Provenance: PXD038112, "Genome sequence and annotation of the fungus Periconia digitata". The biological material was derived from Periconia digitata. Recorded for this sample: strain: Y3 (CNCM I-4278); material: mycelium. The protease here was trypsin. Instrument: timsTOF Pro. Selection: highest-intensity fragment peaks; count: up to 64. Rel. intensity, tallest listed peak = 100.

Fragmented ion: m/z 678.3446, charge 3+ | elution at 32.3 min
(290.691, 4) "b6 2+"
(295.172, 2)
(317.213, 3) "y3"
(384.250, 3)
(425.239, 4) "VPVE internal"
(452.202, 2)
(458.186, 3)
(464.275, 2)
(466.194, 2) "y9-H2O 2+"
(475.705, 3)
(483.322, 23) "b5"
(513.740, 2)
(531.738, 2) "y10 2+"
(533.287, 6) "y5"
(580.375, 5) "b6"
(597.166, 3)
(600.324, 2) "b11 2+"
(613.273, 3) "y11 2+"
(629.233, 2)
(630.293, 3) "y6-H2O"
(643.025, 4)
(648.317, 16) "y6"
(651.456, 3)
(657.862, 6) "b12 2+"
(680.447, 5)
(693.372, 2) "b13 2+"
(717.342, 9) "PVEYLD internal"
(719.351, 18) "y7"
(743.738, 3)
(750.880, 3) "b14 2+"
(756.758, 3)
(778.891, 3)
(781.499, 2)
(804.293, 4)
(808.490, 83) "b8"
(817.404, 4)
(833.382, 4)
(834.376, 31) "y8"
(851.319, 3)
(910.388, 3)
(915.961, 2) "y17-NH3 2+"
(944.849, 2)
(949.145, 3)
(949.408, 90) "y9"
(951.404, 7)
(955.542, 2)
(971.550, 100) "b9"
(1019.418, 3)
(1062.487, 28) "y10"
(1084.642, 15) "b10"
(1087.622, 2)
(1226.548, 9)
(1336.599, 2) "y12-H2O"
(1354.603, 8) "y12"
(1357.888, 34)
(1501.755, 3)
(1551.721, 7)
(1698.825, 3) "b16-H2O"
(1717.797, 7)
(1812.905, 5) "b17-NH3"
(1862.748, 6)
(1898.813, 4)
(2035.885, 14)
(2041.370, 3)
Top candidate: KGVVVPVEYLDDADESLGK
Probability: 0.99
Molecular formula: C90H145N21O32
Mass error: -12.0 ppm
Matched intensity: 74%
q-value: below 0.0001
Organism: Periconia digitata
Residues whose order the peaks leave open: K1-V5, E15-S16, L17-K19